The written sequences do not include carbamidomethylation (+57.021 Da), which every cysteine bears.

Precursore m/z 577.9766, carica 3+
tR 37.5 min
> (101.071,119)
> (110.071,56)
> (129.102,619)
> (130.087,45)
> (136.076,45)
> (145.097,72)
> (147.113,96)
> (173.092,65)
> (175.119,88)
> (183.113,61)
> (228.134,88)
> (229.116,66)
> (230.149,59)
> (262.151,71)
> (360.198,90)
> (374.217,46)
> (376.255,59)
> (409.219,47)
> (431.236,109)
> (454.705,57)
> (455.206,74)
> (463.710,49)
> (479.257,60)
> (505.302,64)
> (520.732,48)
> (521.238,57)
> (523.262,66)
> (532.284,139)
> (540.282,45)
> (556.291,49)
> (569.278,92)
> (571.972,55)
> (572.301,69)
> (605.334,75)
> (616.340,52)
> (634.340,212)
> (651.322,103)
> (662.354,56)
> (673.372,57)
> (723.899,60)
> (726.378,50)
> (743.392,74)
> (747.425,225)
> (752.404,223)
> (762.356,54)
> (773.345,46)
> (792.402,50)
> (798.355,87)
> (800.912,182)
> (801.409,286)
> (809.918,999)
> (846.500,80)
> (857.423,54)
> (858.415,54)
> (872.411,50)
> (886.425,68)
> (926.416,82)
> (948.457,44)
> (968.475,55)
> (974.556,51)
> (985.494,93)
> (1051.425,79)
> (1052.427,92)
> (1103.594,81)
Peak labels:
mz,ion
809.918,y14++
129.102,y1-H2O+
801.409,y14-NH3++
747.425,y6+
752.404,y13++
634.340,y5+
800.912,y14-H2O++
101.071,immonium Q
147.113,y1+
985.494,b9+
228.134,internal QV
1103.594,y9+
846.500,y7+
743.392,y13-H2O++
572.301,p-NH3+++
886.425,b8+
229.116,b2+
505.302,y4+
723.899,y12++
376.255,y3+
230.149,internal TK
673.372,y11++
571.972,p-H2O+++
968.475,b9-NH3+
974.556,y8+
374.217,y6++
540.282,y14+++
130.087,y1-NH3+
Proposed peptide: LN[+0.9840]GTNKEQVIEETKK
Confidence in the match: 99%
Close rivals: none
Molecular formula: C73H126N20O28
Calculated mass: 1730.9050 Da
Cleavages seen: 12 of 14
Protein's organism: Bacteroides intestinalis
Residues the ladder does not order: N5-K6, T13-K14

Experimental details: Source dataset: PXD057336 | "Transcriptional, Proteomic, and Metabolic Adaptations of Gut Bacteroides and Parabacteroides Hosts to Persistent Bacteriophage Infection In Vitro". Protein digestion was performed with trypsin. These are HCD spectra acquired on Orbitrap Exploris 480.